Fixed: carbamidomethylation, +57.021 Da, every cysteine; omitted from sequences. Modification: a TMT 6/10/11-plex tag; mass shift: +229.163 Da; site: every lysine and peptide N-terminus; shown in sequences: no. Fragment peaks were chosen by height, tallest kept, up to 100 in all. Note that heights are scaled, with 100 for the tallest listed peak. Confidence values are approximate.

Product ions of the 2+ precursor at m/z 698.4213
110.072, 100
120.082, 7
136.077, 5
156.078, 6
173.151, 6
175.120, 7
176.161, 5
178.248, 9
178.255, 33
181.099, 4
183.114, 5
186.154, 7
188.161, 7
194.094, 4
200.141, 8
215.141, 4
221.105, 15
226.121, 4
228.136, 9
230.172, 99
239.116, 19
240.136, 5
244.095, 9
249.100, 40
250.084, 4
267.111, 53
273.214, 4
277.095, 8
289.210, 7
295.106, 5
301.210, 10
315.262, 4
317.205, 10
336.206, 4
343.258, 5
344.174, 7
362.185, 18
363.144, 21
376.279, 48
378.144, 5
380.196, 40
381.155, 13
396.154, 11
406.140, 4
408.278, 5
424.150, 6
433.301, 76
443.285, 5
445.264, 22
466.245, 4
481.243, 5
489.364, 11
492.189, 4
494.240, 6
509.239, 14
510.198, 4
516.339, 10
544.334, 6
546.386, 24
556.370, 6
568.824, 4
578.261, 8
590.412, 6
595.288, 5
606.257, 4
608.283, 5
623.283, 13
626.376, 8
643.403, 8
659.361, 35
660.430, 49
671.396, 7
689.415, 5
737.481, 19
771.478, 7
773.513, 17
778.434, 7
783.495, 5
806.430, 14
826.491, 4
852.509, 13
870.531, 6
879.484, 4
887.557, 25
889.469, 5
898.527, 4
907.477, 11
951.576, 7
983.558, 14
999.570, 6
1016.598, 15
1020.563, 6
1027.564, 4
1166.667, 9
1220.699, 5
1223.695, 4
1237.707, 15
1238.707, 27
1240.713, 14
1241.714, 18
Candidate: SQVDFTLK, 0.99
Chemical formula: C58[13C]8H108N12[15N]2O18; Monoisotopic mass: 1394.8175 Da; Cleavages seen: 7 of 7; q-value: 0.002; Species: Desulfitobacterium hafniense
Fragment assignments:
- immonium F, 120.08
- tag ion, 230.17
- a1, 289.21
- b1, 317.21
- y1, 376.28
- b2, 445.26
- y2, 489.36
- a3, 516.34
- b3, 544.33
- y3, 590.41
- b4, 659.36
- parent-H2O++, 689.42
- y4, 737.48
- a5, 778.43
- b5, 806.43
- y5, 852.51
- a6, 879.48
- b6-H2O, 889.47
- b6, 907.48
- y6, 951.58
- b7, 1020.56

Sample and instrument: The sample was obtained from Desulfitobacterium hafniense DCB-2. Conditions of this sample: strain: DCB-2; material: cells; extract: OFF-Gel peptide fraction; fraction: 05. The proteins underwent trypsin digestion. MS2 spectra: HCD, acquired on Orbitrap Fusion Lumos.